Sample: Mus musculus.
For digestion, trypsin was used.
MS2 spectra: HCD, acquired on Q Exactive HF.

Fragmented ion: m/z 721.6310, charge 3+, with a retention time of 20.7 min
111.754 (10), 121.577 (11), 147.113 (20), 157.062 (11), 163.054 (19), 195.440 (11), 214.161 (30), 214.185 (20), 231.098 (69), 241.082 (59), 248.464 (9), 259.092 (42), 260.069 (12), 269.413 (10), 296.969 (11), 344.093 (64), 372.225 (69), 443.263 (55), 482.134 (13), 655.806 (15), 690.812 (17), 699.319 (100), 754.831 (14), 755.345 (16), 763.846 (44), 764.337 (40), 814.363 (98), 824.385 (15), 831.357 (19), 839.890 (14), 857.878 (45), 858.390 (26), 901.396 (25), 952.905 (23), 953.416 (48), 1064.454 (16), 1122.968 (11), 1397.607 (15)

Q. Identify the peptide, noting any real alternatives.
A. EECSSTESTQQEHEDAPGAK
Confidence: almost certain

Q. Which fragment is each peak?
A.
mz,ion
147.113,y1
372.225,y4
443.263,y5
824.385,y8
953.416,y9
655.806,y12++
1397.607,y13
699.319,y13++
763.846,y14++
814.363,y15++
857.878,y16++
901.396,y17++
952.905,y18++
259.092,b2
1064.454,y10-NH3
690.812,y13-NH3++
754.831,y14-H2O++
241.082,b2-H2O
344.093,b3-H2O
231.098,a2

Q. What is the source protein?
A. Pleckstrin homology-like domain family B member 1 (Phldb1, Q6PDH0), residues 694 to 713.